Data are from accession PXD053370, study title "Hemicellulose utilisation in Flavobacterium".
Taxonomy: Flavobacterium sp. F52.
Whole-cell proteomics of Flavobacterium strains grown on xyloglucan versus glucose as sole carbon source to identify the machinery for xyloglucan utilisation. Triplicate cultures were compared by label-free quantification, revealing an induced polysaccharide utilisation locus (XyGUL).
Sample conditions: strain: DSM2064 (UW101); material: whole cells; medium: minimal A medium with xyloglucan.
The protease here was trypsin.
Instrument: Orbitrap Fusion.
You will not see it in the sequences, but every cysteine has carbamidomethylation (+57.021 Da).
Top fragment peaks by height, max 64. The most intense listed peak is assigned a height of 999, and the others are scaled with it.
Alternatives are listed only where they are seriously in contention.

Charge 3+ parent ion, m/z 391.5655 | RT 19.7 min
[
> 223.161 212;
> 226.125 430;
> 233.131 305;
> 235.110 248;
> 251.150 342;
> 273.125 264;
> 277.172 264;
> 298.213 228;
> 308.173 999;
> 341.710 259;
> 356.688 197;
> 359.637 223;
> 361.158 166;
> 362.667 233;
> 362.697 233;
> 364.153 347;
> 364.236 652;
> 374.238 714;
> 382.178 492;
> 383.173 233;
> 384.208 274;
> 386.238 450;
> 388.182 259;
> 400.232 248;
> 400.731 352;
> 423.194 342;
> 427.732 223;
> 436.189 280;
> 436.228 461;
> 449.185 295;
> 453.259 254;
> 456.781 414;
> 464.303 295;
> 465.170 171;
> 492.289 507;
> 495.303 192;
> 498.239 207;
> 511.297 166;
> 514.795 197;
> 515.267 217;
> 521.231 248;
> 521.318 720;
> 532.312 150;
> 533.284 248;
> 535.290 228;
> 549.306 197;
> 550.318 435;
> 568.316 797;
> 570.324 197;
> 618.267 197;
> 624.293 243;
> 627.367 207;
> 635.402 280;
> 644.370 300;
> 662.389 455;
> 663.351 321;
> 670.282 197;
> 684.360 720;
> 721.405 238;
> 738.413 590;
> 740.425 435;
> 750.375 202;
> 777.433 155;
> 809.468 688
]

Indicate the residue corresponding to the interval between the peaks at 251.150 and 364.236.
The spacing of 113.086 matches leucine or isoleucine (L/I), whose residue mass is 113.084.

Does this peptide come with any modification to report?
Negative.

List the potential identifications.
HILAGLGHLNK
Estimated confidence: 0.99

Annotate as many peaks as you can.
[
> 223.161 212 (?);
> 226.125 430 (?);
> 233.131 305 (?);
> 235.110 248 (?);
> 251.150 342 (b(2));
> 273.125 264 (?);
> 277.172 264 (?);
> 298.213 228 (int(ILA));
> 308.173 999 (int(LGH));
> 341.710 259 (?);
> 356.688 197 (?);
> 359.637 223 (?);
> 361.158 166 (?);
> 362.667 233 (?);
> 362.697 233 (?);
> 364.153 347 (?);
> 364.236 652 (b(3));
> 374.238 714 (y(3));
> 382.178 492 (?);
> 383.173 233 (?);
> 384.208 274 (?);
> 386.238 450 (?);
> 388.182 259 (?);
> 400.232 248 (b(8) 2+);
> 400.731 352 (?);
> 423.194 342 (?);
> 427.732 223 (?);
> 436.189 280 (?);
> 436.228 461 (?);
> 449.185 295 (?);
> 453.259 254 (y(9)-NH3 2+);
> 456.781 414 (b(9) 2+);
> 464.303 295 (?);
> 465.170 171 (?);
> 492.289 507 (b(5));
> 495.303 192 (?);
> 498.239 207 (?);
> 511.297 166 (y(4));
> 514.795 197 (?);
> 515.267 217 (?);
> 521.231 248 (?);
> 521.318 720 (?);
> 532.312 150 (?);
> 533.284 248 (?);
> 535.290 228 (?);
> 549.306 197 (?);
> 550.318 435 (?);
> 568.316 797 (y(5));
> 570.324 197 (?);
> 618.267 197 (?);
> 624.293 243 (?);
> 627.367 207 (?);
> 635.402 280 (?);
> 644.370 300 (?);
> 662.389 455 (b(7));
> 663.351 321 (?);
> 670.282 197 (?);
> 684.360 720 (?);
> 721.405 238 (y(7)-NH3);
> 738.413 590 (y(7));
> 740.425 435 (?);
> 750.375 202 (?);
> 777.433 155 (?);
> 809.468 688 (y(8))
]

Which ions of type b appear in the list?
b2, b3, b5, b7, b8 and b9.

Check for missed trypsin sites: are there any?
There are none.

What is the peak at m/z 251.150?
The ion at m/z 251.150 is b(2), corresponding to the first 2 residues (HI), charge 1+.